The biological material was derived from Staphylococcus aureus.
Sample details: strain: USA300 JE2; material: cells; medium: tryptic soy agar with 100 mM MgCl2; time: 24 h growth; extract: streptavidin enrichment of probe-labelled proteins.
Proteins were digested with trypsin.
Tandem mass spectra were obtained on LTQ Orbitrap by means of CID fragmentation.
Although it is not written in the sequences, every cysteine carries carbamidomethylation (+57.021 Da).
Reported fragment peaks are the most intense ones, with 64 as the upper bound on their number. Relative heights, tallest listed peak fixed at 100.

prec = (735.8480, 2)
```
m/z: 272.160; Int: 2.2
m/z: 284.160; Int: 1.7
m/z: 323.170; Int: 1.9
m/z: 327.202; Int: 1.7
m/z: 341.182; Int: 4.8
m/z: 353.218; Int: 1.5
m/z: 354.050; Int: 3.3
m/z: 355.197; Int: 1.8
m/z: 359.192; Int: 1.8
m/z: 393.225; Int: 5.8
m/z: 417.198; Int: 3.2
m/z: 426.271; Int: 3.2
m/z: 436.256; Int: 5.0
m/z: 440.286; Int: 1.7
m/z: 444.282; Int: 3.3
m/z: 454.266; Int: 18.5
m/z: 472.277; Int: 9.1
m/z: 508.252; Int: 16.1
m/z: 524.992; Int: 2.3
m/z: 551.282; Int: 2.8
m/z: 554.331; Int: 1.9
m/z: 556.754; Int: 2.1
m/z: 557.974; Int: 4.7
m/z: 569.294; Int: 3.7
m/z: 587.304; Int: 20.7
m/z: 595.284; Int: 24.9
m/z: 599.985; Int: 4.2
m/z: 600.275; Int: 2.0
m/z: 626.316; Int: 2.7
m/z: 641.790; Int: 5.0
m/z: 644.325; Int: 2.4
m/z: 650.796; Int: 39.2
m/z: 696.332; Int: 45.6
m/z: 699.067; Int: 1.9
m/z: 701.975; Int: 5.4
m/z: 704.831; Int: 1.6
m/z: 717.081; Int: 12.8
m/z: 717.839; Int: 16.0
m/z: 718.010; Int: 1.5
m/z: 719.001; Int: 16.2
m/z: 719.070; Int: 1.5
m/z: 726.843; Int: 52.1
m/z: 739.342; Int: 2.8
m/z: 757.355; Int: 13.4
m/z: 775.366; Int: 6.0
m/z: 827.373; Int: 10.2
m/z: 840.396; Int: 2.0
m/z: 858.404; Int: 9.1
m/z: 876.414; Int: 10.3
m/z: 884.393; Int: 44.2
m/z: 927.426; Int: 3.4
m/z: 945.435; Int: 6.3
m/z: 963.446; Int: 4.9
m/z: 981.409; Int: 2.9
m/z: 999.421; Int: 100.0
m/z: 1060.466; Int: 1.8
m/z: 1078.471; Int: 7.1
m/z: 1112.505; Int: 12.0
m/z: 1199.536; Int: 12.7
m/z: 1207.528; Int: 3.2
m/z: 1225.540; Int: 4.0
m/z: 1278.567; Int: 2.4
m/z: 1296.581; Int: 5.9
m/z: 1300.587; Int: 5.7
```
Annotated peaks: 272.160 b3, 341.182 b4-H2O, 359.192 b4, 393.225 y3, 417.198 int(TSID), 444.282 a5, 454.266 b5-H2O, 472.277 b5, 508.252 y4, 556.754 y10^2, 569.294 b6-H2O, 587.304 b6, 595.284 y5, 600.275 y11^2, 626.316 b7-H2O, 641.790 y12-H2O^2, 644.325 b7, 650.796 y12^2, 696.332 y6, 726.843 prec-H2O^2, 757.355 b8-H2O, 775.366 b8, 827.373 y7, 858.404 b9-H2O, 876.414 b9, 884.393 y8, 945.435 b10-H2O, 963.446 b10, 981.409 y9-H2O, 999.421 y9, 1060.466 b11-H2O, 1078.471 b11, 1112.505 y10, 1199.536 y11, 1207.528 b12-H2O, 1225.540 b12, 1278.567 b13-H2O, 1296.581 b13, 1300.587 y12
Proposed peptide: AVTSIDGMTSDFAR
Match confidence: 0.99
Modified residues: none; Calculated monoisotopic mass: 1469.6820 Da; Mass error: -0.4 ppm; Matched intensity: 84%; Bonds covered: 12 of 13; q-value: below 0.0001; Precursor neutral mass: 1469.681 Da; Order not shown by the fragments: A1-V2